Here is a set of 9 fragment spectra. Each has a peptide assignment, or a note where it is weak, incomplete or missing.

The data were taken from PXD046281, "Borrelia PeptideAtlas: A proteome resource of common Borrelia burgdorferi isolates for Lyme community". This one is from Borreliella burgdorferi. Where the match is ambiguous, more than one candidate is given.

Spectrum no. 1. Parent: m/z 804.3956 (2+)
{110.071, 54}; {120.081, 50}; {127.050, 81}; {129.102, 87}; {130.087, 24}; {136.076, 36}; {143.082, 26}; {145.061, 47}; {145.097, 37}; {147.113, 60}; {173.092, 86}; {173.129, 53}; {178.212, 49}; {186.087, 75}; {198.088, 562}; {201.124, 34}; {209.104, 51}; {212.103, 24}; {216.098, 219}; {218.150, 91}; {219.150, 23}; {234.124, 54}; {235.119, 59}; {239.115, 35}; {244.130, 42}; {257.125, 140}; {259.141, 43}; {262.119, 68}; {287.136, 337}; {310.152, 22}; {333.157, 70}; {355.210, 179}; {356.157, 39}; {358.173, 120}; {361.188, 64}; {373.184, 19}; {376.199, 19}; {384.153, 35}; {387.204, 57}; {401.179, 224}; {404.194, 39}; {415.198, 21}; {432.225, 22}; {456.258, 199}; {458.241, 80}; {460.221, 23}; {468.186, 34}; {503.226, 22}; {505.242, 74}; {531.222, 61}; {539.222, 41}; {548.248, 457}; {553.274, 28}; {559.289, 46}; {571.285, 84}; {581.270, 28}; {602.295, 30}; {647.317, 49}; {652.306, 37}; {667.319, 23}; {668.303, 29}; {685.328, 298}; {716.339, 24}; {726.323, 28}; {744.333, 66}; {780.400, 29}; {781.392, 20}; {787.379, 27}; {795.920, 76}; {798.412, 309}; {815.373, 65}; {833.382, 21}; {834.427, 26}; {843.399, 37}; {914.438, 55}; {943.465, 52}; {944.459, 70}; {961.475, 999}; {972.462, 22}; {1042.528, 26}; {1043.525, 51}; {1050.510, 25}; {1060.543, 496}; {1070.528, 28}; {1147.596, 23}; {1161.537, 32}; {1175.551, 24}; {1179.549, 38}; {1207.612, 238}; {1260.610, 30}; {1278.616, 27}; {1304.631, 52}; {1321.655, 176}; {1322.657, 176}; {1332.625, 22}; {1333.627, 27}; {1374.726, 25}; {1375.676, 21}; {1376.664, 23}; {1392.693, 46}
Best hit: [Acetyl]-TAAN[Deamidated]FVYINDTHAK - 0.65 / [Acetyl]-TAANFVYINDTHAK isolated at M+1 - 0.25
Deamidation and a 13C precursor both add about 1 Da.
Observed mass: 1606.777 Da
Interpreted peaks (best match): {"imm H": 110.071, "imm F": 120.081, "y1-18": 129.102, "y1-17": 130.087, "imm Y": 136.076, "int(AA)": 143.082, "y1": 147.113, "y2-17": 201.124, "int(HA)": 209.104, "y2": 218.150, "y2 13C": 219.150, "int(TH)": 239.115, "int(THA)": 310.152, "y3": 355.210, "y4": 456.258, "int(NDTH)": 468.186, "y5-18": 553.274, "y5": 571.285, "y6-18": 667.319, "y6-17": 668.303, "y6": 685.328, "y7-18": 780.400, "y7-17": 781.392, "y7": 798.412, "y8-18": 943.465, "y8-17": 944.459, "y8": 961.475, "y9-18": 1042.528, "y9-17": 1043.525, "y9": 1060.543, "y10": 1207.612, "y11-18": 1304.631, "y12-18": 1375.676, "y12-18 13C": 1376.664}

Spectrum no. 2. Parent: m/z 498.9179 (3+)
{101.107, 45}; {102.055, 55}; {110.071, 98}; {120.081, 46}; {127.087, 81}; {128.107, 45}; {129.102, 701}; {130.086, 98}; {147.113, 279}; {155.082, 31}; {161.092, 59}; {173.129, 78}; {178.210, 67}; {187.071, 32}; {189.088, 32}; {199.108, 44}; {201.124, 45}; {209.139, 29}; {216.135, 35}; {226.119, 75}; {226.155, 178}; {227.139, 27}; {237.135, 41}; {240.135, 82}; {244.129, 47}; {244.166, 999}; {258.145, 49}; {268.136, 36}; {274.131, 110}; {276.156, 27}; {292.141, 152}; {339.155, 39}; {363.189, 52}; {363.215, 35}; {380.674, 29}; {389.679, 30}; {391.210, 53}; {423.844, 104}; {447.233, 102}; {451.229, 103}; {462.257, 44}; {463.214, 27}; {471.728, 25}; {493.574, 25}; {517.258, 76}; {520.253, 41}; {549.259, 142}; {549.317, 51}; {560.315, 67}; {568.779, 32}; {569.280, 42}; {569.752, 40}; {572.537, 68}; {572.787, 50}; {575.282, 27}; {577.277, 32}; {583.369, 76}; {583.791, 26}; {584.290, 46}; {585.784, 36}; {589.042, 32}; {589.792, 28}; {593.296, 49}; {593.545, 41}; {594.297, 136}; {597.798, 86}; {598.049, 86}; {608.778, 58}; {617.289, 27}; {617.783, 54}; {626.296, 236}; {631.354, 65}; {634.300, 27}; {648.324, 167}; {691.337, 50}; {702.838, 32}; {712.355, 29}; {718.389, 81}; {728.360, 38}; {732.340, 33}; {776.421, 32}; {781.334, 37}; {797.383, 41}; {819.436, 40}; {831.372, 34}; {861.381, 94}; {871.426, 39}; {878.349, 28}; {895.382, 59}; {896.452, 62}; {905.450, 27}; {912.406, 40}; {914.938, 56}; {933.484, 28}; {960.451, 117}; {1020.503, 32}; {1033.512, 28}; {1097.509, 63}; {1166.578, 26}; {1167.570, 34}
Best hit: GPHVENM[Oxidation]NKIDPK - 0.99
Mods: oxidation on M7 | Precursor error: +1.5 ppm | Matched intensity: 48% | Observed mass: 1493.732 Da | Order not fixed by the main ion series: G1-P2, K9-I10
Interpreted peaks: {"imm K": 101.107, "imm E": 102.055, "imm H": 110.071, "a2": 127.087, "y1-18": 129.102, "y1-17": 130.086, "y1": 147.113, "b2": 155.082, "y2-18": 226.155, "y2-17": 227.139, "y2": 244.166, "b3-18": 274.131, "b3": 292.141, "a4": 363.215, "b4": 391.210, "b5": 520.253, "b10(2+)": 568.779, "b10(2+) 13C": 569.280, "int(PHVEN)": 577.277, "y10-18(2+)": 593.296, "b11-17(2+)": 617.783, "b11(2+)": 626.296, "b6": 634.300, "b7": 781.334, "b8-64": 831.372, "b8-17": 878.349, "b8": 895.382}

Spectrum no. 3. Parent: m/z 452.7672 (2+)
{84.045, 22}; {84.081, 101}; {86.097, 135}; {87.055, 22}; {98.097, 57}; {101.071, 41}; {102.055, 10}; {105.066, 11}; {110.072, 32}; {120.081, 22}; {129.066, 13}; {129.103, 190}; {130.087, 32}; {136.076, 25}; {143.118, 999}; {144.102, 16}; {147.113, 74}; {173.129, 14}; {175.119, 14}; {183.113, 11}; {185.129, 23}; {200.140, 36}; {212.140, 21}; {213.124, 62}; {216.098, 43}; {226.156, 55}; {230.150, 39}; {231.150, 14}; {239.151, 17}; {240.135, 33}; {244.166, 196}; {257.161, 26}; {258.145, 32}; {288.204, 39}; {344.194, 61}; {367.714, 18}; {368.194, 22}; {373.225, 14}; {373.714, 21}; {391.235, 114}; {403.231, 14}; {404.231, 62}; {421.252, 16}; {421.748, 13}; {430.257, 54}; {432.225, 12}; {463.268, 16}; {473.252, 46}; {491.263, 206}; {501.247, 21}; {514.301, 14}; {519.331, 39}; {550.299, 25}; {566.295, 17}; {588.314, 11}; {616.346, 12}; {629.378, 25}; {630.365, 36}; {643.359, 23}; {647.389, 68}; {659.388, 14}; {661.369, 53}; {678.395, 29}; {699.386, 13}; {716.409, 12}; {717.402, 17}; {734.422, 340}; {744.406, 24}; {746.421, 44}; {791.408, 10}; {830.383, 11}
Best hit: [Acetyl]-KSQKLMK - 0.99
Mods: acetylation on the N-terminus | Precursor error: -1.5 ppm | Matched intensity: 63% | Observed mass: 903.520 Da | Order not fixed by the main ion series: L5-M6
Interpreted peaks: {"imm Q-17": 84.045, "imm K-17": 84.081, "imm L/I": 86.097, "imm Q": 101.071, "y1-18": 129.103, "y1-17": 130.087, "a1": 143.118, "y1": 147.113, "int(SQ)": 216.098, "a2": 230.150, "a2 13C": 231.150, "b2-18": 240.135, "int(QK)": 257.161, "b2": 258.145, "int(SQK)": 344.194, "y6(2+)": 367.714, "b3-18": 368.194, "y3-18": 373.225, "y3": 391.235, "b4": 514.301, "y4": 519.331, "y5-17": 630.365, "y5": 647.389, "y6-18": 716.409, "y6-17": 717.402, "y6": 734.422}

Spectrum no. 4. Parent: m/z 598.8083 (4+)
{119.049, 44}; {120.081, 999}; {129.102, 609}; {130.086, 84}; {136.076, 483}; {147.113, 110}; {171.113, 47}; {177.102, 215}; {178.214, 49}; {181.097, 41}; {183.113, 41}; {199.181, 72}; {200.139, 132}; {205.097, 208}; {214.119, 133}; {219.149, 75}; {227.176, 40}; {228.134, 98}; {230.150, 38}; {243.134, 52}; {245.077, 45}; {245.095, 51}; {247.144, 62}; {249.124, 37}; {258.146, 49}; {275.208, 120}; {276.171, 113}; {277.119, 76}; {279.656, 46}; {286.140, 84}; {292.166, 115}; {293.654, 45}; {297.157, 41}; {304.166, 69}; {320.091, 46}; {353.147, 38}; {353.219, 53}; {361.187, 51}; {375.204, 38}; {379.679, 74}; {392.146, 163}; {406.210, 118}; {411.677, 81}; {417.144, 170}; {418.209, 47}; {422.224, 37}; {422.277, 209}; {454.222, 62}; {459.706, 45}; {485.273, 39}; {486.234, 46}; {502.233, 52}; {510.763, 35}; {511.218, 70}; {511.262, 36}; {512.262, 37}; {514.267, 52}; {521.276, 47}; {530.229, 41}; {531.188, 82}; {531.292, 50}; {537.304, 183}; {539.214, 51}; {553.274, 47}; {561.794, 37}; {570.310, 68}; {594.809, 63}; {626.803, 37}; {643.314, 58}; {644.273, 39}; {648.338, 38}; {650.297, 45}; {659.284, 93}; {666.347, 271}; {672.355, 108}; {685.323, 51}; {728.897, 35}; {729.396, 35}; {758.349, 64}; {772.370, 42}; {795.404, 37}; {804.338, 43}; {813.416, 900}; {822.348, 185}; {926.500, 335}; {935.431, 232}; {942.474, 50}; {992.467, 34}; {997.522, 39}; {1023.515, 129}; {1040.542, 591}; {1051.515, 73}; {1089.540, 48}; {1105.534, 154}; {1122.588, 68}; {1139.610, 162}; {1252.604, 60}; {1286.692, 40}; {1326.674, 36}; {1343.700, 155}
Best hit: YKNPM[Oxidation]GDLIGFVNIFEDFKK isolated at M+1 - 0.99
Mods: oxidation on M5 | Matched intensity: 85% | Observed mass: 2391.204 Da (M+1 peak) | Order not fixed by the main ion series: Y1-K2, P4-M5, G6-D7
Interpreted peaks: {"imm F": 120.081, "y1-18": 129.102, "y1-17": 130.086, "imm Y": 136.076, "y1": 147.113, "int(IG)": 171.113, "int(GF-28)": 177.102, "int(LI-28)": 199.181, "int(NI-28)": 200.139, "int(GF)": 205.097, "int(VN)": 214.119, "int(FV-28)": 219.149, "int(LI)": 227.176, "int(NI)": 228.134, "int(ED)": 245.077, "int(PM[Oxidation])": 245.095, "int(FV)": 247.144, "int(FE-28)": 249.124, "y2": 275.208, "int(FK)": 276.171, "int(FE)": 277.119, "int(GDL)": 286.140, "b2": 292.166, "int(GFV)": 304.166, "int(M[Oxidation]GD)": 320.091, "int(FVN)": 361.187, "int(NIF)": 375.204, "int(FED)": 392.146, "b3": 406.210, "b7(2+)": 411.677, "int(PM[Oxidation]GD)": 417.144, "int(GFVN)": 418.209, "y3": 422.277, "b8-17(2+)": 459.706, "b4-17": 486.234, "y8-17(2+)": 512.262, "int(PM[Oxidation]GDL)": 530.229, "y4": 537.304, "int(FEDF)": 539.214, "b10(2+)": 553.274, "y9-17(2+)": 561.794, "y9(2+)": 570.310, "b11(2+)": 626.803, "b6-64": 643.314, "y5-18": 648.338, "b5": 650.297, "y5": 666.347, "y11(2+)": 672.355, "y12(2+)": 728.897, "y12(2+) 13C": 729.396, "b7-64": 758.349, "y6-18": 795.404, "b7-18": 804.338, "y6": 813.416, "b7": 822.348, "y7": 926.500, "b8": 935.431, "y8-17": 1023.515, "y8": 1040.542, "b10": 1105.534, "y9-17": 1122.588, "y9": 1139.610, "b11": 1252.604, "y10": 1286.692, "y11-17": 1326.674, "y11": 1343.700}

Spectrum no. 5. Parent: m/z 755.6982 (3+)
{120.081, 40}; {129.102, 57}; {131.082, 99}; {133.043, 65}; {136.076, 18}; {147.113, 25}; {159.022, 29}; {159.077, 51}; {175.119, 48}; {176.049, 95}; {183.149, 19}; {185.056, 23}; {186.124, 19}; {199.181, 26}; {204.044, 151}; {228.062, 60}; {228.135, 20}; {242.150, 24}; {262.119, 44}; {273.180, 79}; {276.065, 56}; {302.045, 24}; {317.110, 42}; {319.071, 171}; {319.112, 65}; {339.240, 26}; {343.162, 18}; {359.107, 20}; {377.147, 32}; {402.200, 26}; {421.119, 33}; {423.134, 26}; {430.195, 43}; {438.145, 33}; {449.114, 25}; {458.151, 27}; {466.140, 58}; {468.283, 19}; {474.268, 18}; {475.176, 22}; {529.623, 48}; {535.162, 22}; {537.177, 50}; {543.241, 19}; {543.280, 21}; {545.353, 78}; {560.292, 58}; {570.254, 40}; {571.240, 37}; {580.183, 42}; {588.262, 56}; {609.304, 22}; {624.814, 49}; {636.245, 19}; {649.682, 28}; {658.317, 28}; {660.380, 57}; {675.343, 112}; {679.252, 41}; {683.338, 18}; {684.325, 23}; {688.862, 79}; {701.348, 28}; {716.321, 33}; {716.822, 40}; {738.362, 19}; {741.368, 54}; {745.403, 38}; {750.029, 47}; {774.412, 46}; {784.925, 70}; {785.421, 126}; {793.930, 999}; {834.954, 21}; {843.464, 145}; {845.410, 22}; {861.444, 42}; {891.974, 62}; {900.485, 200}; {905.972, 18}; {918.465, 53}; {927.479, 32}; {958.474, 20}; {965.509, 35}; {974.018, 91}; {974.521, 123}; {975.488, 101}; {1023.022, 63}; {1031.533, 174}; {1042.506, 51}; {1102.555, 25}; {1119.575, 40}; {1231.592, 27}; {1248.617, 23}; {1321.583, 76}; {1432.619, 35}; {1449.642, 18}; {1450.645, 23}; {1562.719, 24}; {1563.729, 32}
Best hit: [Acetyl]-C[Carbamidomethyl]DFN[Deamidated]VPLKEGSISDDTRIR - 0.90
Mods: acetylation on the N-terminus, carbamidomethylation on C1 and deamidation on N4 | Precursor error: -0.7 ppm | Matched intensity: 43% | Observed mass: 2264.073 Da | Order not fixed by the main ion series: C1-D2, F3-N4, G10-D14, T16-I18
Interpreted peaks: {"imm F": 120.081, "imm C(cam)": 133.043, "y1": 175.119, "y4(2+)": 273.180, "int(PLK)": 339.240, "int(KEGS)": 402.200, "int(PLKE)": 468.283, "y4": 545.353, "y10(2+)": 560.292, "y11(2+)": 624.814, "y5": 660.380, "y12(2+)": 688.862, "y13(2+)": 745.403, "parent-17(3+)": 750.029, "y14-18(2+)": 784.925, "y14-17(2+)": 785.421, "y14(2+)": 793.930, "y15-17(2+)": 834.954, "y15(2+)": 843.464, "y7-17": 845.410, "y16-18(2+)": 891.974, "y17-18(2+)": 965.509, "y17(2+)": 974.521, "y18-18(2+)": 1023.022, "y10-17": 1102.555, "y10": 1119.575, "y11-17": 1231.592, "y11": 1248.617}

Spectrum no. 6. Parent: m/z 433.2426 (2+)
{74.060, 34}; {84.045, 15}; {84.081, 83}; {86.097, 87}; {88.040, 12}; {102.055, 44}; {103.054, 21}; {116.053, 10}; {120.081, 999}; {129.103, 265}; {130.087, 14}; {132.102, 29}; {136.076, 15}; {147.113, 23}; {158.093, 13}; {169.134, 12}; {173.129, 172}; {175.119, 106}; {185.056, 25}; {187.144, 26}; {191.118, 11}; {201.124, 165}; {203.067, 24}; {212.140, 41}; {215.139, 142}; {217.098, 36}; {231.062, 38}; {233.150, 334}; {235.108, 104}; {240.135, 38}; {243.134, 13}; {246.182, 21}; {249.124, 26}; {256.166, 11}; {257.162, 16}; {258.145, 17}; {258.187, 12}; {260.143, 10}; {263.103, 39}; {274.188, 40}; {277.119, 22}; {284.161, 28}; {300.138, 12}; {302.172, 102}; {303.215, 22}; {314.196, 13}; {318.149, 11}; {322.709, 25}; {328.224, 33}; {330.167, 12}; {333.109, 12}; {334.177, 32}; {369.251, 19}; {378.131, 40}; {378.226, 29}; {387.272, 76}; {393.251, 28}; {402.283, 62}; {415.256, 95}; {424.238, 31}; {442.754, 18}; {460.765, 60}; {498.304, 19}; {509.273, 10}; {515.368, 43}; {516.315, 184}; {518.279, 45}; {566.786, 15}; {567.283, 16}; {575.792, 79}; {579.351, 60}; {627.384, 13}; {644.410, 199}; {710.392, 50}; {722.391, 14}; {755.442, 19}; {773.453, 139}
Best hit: LTLSM[Oxidation]ALT - 0.90
Mods: oxidation on M5 | Precursor error: +9.2 ppm | Matched intensity: 17% | Observed mass: 864.471 Da | Order not fixed by the main ion series: L1-T2, M5-A6, L7-T8
Interpreted peaks: {"imm T": 74.060, "imm L/I": 86.097, "y1-18": 102.055, "a2": 187.144, "b2": 215.139, "y2": 233.150, "b3": 328.224, "b4": 415.256, "parent-18(2+)": 424.238}

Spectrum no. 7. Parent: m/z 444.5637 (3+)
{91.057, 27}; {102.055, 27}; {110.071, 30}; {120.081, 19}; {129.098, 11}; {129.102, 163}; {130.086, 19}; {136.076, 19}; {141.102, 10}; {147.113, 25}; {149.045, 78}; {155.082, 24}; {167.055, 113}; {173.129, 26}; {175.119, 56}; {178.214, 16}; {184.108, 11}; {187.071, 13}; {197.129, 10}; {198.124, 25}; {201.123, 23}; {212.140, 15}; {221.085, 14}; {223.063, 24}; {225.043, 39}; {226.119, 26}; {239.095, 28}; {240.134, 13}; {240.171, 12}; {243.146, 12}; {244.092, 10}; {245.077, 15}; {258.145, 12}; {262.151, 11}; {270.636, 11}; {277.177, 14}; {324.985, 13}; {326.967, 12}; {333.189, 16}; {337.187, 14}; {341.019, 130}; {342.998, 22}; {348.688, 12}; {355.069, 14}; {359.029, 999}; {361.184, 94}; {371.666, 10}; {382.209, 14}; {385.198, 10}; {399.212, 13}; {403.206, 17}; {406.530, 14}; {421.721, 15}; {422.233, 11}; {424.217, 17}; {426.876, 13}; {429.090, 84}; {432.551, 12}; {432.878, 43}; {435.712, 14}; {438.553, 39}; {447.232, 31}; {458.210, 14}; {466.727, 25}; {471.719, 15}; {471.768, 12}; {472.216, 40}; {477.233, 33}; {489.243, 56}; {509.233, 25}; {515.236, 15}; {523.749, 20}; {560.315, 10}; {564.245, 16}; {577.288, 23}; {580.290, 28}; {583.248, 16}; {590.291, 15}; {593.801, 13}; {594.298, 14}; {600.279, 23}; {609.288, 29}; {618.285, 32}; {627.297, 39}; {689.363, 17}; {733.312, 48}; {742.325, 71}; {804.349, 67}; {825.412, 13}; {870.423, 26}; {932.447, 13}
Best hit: unassigned
Observed mass: 1330.669 Da

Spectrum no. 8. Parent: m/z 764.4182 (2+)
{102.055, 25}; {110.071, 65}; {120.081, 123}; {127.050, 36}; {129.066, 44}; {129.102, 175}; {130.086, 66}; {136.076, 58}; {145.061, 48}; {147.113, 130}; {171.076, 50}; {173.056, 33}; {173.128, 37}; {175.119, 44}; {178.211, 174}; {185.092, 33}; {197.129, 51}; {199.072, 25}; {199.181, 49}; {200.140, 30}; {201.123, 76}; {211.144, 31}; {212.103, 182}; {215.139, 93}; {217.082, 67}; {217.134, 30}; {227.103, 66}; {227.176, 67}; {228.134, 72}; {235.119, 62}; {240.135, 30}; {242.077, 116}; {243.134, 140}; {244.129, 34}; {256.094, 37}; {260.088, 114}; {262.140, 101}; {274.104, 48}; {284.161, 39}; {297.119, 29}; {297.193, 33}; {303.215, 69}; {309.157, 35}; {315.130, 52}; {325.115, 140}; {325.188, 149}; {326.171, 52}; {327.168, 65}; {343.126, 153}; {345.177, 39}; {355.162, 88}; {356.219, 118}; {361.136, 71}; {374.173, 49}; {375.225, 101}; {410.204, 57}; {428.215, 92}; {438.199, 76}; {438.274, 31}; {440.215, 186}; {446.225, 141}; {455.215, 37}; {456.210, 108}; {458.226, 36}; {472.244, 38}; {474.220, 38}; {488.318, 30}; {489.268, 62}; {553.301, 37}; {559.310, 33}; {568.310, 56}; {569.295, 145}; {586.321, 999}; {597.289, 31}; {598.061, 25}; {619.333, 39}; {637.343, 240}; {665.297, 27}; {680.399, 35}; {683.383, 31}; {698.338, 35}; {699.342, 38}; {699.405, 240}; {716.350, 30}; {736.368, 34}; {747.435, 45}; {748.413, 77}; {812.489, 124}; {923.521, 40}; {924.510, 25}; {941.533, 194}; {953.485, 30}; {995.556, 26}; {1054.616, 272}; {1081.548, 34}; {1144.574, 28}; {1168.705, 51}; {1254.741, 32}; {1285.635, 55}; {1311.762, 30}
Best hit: TN[Deamidated]GSILEILPNLDK - 0.99
Mods: deamidation on N2 | Precursor error: +1.7 ppm | Matched intensity: 65% | Observed mass: 1526.822 Da | Order not fixed by the main ion series: T1-N2
Interpreted peaks: {"imm E": 102.055, "int(GS-18)": 127.050, "y1-18": 129.102, "y1-17": 130.086, "int(GS)": 145.061, "y1": 147.113, "int(N[Deamidated]G)": 173.056, "int(SI-28)": 173.128, "b2-18": 199.072, "int(IL-28)": 199.181, "int(NL-28)": 200.140, "int(SI)": 201.123, "int(LP)": 211.144, "int(PN)": 212.103, "int(LE-28)": 215.139, "b2": 217.082, "int(IL)": 227.176, "int(NL)": 228.134, "int(N[Deamidated]GS-18)": 242.077, "int(LE)": 243.134, "y2-18": 244.129, "b3-18": 256.094, "int(N[Deamidated]GS)": 260.088, "y2": 262.140, "b3": 274.104, "int(LPN)": 325.188, "b4-18": 343.126, "int(ILE)": 356.219, "b4": 361.136, "y3": 375.225, "int(ILPN)": 438.274, "int(PNLD)": 440.215, "a5": 446.225, "b5-18": 456.210, "y4-17": 472.244, "b5": 474.220, "y4": 489.268, "y5-18": 568.310, "b6-18": 569.295, "y5": 586.321, "b7-18": 698.338, "y6": 699.405, "b7": 716.350, "y7": 812.489, "y8-18": 923.521, "b9-18": 924.510, "y8": 941.533, "y9": 1054.616, "y11": 1254.741, "y12": 1311.762}

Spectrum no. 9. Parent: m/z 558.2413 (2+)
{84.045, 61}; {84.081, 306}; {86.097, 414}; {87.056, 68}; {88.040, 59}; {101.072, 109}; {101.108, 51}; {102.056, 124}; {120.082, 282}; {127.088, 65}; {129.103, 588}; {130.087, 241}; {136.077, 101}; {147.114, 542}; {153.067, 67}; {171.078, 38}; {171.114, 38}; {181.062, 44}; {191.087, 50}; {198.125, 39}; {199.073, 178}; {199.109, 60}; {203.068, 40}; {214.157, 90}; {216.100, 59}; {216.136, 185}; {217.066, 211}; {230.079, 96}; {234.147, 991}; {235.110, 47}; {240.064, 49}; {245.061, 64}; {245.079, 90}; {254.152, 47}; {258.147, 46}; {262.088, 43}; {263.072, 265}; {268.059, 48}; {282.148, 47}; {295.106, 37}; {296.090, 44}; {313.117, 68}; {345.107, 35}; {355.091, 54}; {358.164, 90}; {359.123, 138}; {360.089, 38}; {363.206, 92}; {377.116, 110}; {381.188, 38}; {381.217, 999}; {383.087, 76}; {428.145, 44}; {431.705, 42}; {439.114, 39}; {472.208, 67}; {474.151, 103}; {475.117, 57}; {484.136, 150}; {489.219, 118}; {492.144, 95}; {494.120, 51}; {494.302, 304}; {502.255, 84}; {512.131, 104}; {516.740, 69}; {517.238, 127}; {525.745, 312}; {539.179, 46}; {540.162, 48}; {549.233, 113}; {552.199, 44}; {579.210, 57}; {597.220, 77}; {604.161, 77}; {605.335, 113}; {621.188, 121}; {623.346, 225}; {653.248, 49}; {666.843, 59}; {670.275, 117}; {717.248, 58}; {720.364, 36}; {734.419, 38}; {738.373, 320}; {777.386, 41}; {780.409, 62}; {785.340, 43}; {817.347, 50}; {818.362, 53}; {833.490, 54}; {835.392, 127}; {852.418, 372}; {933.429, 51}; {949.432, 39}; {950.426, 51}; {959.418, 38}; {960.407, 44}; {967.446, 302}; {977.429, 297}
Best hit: M[Oxidation]DNDEIFSK isolated at M+1 - 0.99
Mods: oxidation on M1 | Matched intensity: 74% | Observed mass: 1114.468 Da (M+1 peak) | Order not fixed by the main ion series: none
Interpreted peaks: {"imm E-18": 84.045, "imm K-17": 84.081, "imm L/I": 86.097, "imm N": 87.056, "imm D": 88.040, "imm K": 101.108, "imm E": 102.056, "imm F": 120.082, "y1-18": 129.103, "y1-17": 130.087, "y1": 147.114, "b2-64": 199.073, "y2-18": 216.136, "int(DN)": 230.079, "y2": 234.147, "int(FS)": 235.110, "b2-18": 245.061, "int(DE)": 245.079, "b2": 263.072, "b3-64": 313.117, "int(DND)": 345.107, "int(DEI)": 358.164, "int(NDE)": 359.123, "b3-17": 360.089, "y3-18": 363.206, "b3": 377.116, "y3": 381.217, "b4-64": 428.145, "int(NDEI)": 472.208, "int(DNDE)": 474.151, "b4-17": 475.117, "b4": 492.144, "y4": 494.302, "parent-64(2+)": 525.745, "parent-17(2+)": 549.233, "b5-17": 604.161, "y5-18": 605.335, "b5": 621.188, "y5": 623.346, "b6-64": 670.275, "b6-17": 717.248, "y6-18": 720.364, "y6": 738.373, "b7-64": 817.347, "b7-64 13C": 818.362, "y7-17": 835.392, "y7": 852.418, "y8-18": 949.432, "y8-17": 950.426, "y8": 967.446}